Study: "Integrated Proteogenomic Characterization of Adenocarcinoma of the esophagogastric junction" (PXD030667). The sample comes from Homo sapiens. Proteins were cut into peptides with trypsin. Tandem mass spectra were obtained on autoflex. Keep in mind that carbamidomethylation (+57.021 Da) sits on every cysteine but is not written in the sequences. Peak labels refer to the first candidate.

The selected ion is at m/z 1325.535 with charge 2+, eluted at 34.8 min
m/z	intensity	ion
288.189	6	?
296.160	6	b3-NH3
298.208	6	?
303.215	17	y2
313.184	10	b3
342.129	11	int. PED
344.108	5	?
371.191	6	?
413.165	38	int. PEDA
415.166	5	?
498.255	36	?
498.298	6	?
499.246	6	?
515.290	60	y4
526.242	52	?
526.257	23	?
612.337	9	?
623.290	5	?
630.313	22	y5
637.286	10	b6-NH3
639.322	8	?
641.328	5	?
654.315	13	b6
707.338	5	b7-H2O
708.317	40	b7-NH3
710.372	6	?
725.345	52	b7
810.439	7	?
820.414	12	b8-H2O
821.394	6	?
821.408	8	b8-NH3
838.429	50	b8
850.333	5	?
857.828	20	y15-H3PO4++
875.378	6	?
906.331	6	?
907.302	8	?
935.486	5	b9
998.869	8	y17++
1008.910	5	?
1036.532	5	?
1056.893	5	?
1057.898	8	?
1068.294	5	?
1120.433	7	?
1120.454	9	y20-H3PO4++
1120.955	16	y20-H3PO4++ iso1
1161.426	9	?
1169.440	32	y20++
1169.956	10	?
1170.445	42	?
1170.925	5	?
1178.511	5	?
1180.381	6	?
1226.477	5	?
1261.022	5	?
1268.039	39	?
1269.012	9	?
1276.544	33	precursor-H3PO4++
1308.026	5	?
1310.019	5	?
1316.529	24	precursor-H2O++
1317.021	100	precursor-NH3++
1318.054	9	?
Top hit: QAIPEDAIPEES[Phospho]GDEDEDDPDKR (prob. 90%)
Mods: phosphorylation on S12 | Explained intensity: 59% | Cleavages seen: 8 of 22 | Protein match: Histone deacetylase 1 (HDAC1, Q13547) | Observed mass: 2649.055 Da | Peptide ends: one end was not made by the enzyme | Stretches of unproven order: Q1-I3, P4-D6, E10-D18, P20-D21, K22-R23